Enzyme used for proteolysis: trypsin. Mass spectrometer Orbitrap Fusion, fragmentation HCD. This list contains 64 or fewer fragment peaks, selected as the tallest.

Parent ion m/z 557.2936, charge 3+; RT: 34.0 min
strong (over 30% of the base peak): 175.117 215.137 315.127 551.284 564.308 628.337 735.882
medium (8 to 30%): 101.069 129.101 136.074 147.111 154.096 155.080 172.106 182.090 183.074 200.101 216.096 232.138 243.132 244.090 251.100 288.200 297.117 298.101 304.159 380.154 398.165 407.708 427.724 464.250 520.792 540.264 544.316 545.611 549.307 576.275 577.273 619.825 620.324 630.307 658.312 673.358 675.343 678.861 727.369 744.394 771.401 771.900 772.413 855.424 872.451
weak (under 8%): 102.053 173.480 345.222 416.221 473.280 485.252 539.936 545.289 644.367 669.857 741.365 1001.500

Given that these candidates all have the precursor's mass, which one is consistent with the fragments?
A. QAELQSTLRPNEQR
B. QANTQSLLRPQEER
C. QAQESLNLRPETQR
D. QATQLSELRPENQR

B, QANTQSLLRPQEER.

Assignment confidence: high
What each peak is: 551.284: p-H2O+++, 564.308: y9++, 735.882: y12++, 628.337: y10++, 175.117: y1, 678.861: y11++, 771.900: y13++ isotope, 304.159: y2, 658.312: y5, 771.401: y13++, 200.101: b2, 464.250: y7++, 297.117: b3-NH3, 520.792: y8++, 398.165: b4-NH3, 101.069: a1, 620.324: y10-NH3++ isotope, 183.074: b2-NH3, 182.090: b2-H2O, 172.106: a2, 619.825: y10-NH3++, 675.343: b12-NH3++, 727.369: y12-NH3++, 407.708: y6++, 216.096: int NT, 102.053: imm. E, 669.857: y11-H2O++